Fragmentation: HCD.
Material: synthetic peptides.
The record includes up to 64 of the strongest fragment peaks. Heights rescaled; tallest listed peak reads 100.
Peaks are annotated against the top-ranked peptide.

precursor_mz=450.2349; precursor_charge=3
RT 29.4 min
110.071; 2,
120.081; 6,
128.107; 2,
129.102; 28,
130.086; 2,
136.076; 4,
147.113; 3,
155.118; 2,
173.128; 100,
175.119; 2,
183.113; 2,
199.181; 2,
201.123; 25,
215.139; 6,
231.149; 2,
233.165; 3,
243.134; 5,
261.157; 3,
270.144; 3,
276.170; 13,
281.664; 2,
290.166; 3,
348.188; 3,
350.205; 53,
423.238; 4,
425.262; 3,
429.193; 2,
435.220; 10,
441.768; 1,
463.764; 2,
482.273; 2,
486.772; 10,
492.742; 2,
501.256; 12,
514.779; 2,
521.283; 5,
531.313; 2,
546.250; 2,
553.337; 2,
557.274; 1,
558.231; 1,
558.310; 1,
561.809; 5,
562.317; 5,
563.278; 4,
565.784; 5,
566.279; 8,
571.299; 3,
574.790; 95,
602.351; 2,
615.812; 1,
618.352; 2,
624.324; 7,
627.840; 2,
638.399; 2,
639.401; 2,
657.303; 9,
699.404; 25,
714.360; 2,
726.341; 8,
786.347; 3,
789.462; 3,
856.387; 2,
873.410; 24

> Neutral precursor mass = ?
Computed: 1347.683 Da. Method: (m/z − 1.00728) × 3.

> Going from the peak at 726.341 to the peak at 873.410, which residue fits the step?
A gap of 147.069 fits phenylalanine (F), residue mass 147.068.

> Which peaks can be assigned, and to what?
y1 (147.113); y2 (261.157); y4 (435.220); y5 (563.278); y6 (726.341); y7 (873.410); y9++ (574.790); y10++ (624.324); b2 (201.123); b3 (348.188); b8++ (501.256); y1-H2O (129.102); y1-NH3 (130.086); y5-NH3 (546.250); y7-NH3 (856.387); y9-H2O++ (565.784); y9-NH3++ (566.279); y10-NH3++ (615.812); b2-H2O (183.113); b8-NH3++ (492.742); a2 (173.128); FK internal (276.170); FKF internal (423.238); imm F (120.081); imm Y (136.076)

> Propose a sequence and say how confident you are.
TVFKFYQSSNK
Certainty: high